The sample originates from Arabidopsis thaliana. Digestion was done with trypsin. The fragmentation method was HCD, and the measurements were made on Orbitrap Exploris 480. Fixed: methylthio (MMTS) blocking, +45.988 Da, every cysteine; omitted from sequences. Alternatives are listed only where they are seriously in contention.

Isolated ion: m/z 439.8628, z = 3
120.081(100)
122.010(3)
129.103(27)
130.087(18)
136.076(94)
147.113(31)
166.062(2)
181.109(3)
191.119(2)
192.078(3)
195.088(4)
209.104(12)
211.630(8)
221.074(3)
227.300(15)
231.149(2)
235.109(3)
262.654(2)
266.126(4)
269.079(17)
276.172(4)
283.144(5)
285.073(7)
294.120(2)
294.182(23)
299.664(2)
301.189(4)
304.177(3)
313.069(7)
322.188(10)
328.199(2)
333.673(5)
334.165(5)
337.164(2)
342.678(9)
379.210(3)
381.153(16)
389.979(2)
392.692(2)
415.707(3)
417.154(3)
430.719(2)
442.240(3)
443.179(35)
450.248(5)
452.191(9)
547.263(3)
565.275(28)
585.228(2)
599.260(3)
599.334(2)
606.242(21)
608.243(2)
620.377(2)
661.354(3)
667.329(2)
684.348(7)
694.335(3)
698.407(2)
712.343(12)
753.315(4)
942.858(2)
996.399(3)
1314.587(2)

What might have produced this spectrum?
1) LAHGADFYCFK (confidence 99%)

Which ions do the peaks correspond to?
imm. F = 120.081 | y1-18 = 129.103 | y1-17 = 130.087 | imm. Y = 136.076 | y1 = 147.113 | internal-AH-28 = 181.109 | internal-HG = 195.088 | internal-AH = 209.104 | internal-AHG = 266.126 | y2-18 = 276.172 | b6^2+ = 283.144 | internal-YC-28 = 285.073 | y2 = 294.182 | b3-18 = 304.177 | internal-YC = 313.069 | b3 = 322.188 | internal-AHGA = 337.164 | b4 = 379.210 | internal-HGAD = 381.153 | y3 = 443.179 | b5 = 450.248 | b6-18 = 547.263 | b6 = 565.275 | y4 = 606.242 | a7 = 684.348 | b7-18 = 694.335 | b7 = 712.343 | y5 = 753.315 | y8 = 996.399

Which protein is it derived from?
Eukaryotic translation initiation factor 4E-1 (EIF4E1, O23252), residues 111 to 121 (other genes whose proteins hold it: 2).

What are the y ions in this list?
y1, y2, y3, y4, y5 and y8.

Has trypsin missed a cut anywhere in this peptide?
Zero missed sites.